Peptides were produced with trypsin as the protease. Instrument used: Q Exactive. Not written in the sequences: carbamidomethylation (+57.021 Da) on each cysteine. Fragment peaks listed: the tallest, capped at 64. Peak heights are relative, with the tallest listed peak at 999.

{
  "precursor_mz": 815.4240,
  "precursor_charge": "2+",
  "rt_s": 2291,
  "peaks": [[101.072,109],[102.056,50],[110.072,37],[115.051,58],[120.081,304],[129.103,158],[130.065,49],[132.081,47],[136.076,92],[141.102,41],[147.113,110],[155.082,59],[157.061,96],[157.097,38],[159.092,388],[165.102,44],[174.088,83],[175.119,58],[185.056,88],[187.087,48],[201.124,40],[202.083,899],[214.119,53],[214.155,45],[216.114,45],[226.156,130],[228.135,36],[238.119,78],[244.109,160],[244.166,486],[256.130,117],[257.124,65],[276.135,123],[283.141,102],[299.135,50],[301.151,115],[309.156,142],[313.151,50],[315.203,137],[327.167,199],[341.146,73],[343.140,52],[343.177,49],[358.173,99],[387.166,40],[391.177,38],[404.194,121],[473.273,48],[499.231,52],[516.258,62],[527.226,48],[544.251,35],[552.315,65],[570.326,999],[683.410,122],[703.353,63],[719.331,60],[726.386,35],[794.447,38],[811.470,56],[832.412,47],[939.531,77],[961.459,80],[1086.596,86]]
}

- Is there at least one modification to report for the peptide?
  No reportable modification.

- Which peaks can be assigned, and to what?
  147.113 y1; 244.166 y2; 315.203 y3; 473.273 y5; 570.326 y6; 683.410 y7; 811.470 y8; 939.531 y9; 129.103 y1-H2O; 226.156 y2-H2O; 552.315 y6-H2O; 794.447 y8-NH3; 228.135 AVG internal; 238.119 PGT-H2O internal; 256.130 PGT internal; 327.167 PGTA internal; 343.177 VGW internal; 101.072 immonium Q; 136.076 immonium Y; 159.092 immonium W

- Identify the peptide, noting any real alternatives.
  {"NAVGWYQQIPGTAPK": "very high"}

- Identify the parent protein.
  Immmunoglobulin lambda light chain variable region (IGL, A0A0A1E406), residues 52 to 66.

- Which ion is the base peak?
  For m/z 570.326, the assignment is y6: the last 6 residues (PGTAPK), charge 1+.

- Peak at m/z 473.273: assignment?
  It is y5 at m/z 473.273: the last 5 residues (GTAPK), charge 1+.

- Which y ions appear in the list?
  y1, y2, y3, y5, y6, y7, y8 and y9.